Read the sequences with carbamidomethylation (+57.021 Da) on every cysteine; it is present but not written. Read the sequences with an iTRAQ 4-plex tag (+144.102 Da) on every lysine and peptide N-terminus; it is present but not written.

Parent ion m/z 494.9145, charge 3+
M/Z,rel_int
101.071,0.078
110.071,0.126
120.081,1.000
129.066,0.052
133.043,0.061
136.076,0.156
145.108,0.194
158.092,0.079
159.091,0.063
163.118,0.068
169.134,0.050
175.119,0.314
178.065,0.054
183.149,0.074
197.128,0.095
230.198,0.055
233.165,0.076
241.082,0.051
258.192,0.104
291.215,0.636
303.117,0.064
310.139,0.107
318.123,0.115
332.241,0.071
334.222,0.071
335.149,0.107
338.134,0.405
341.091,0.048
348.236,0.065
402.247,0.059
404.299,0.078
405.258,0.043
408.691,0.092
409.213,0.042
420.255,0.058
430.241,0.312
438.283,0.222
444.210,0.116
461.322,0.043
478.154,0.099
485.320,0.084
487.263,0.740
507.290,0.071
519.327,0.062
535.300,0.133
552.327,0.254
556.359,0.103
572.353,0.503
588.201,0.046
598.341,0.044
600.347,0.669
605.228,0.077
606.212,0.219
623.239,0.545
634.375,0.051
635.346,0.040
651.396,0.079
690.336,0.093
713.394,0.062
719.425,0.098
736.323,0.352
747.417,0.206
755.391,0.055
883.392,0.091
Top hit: LGDGLFLQCCR (very strong)
Mods: only the fixed ones
Mass error: -1.6 ppm
Share of listed intensity explained: 59%
Backbone bonds with an ion: 8 of 10
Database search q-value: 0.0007
Protein: Isocitrate dehydrogenase [NAD] subunit gamma 1, mitochondrial (Idh3g, P70404)
Residues: 227-237
Precursor neutral mass: 1481.722 Da
Peak identities: 101.071 imm(Q); 120.081 imm(F); 133.043 imm(C(cam)); 145.108 intact tag; 158.092 y1-NH3+; 175.119 y1+; 230.198 a1+; 258.192 b1+; 318.123 y2-NH3+; 335.149 y2+; 402.247 a3+; 430.241 b3+; 478.154 y3-NH3+; 487.263 b4+; 572.353 a5+; 600.347 b5+; 605.228 y4-H2O+; 606.212 y4-NH3+; 623.239 y4+; 719.425 a6+; 736.323 y5+; 747.417 b6+; 883.392 y6+

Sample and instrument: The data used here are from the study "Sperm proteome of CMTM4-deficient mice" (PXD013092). Species: Mus musculus. Sample conditions: material: sperm; itraq mix: Cmtm4 knockout and wild type. The digest was prepared with trypsin. MS instrument: Q Exactive.